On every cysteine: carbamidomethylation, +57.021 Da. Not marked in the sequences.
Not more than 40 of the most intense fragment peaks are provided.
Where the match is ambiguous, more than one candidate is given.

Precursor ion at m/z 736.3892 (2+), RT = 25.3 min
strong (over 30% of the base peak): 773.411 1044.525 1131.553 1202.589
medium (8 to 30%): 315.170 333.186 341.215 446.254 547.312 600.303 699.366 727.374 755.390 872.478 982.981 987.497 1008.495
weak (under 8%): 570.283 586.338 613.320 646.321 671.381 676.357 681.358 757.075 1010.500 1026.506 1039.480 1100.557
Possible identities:
  RIASGDVPETIEGK	probable, 90%
PTMs: none | Chemical formula: C62H106N18O23 | Monoisotopic mass: 1470.7678 Da | Error: -2.7 ppm | Explained intensity: 85% | Cleavages seen: 9 of 13 | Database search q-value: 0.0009
Fragment annotation:
- 315.170: y3-H2O+
- 446.254: y4+
- 547.312: y5+
- 600.303: b6+
- 671.381: a7+
- 676.357: y6+
- 681.358: b7-H2O+
- 699.366: b7+
- 727.374: precursor-H2O++
- 755.390: y7-H2O+
- 773.411: y7+
- 872.478: y8+
- 987.497: y9+
- 1008.495: b10-H2O+
- 1026.506: b10+
- 1044.525: y10+
- 1131.553: y11+
- 1202.589: y12+

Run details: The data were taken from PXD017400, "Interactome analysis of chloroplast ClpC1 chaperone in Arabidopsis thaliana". The sample analysed here came from Arabidopsis thaliana. Strep-Tactin XT affinity purification, SDS-PAGE, 6 gel slices per lane, in-gel trypsin digestion, nanoLC C18 100 min gradient, Q Exactive data-dependent MS/MS. Proteins were proteolysed with trypsin. Spectra from Q Exactive.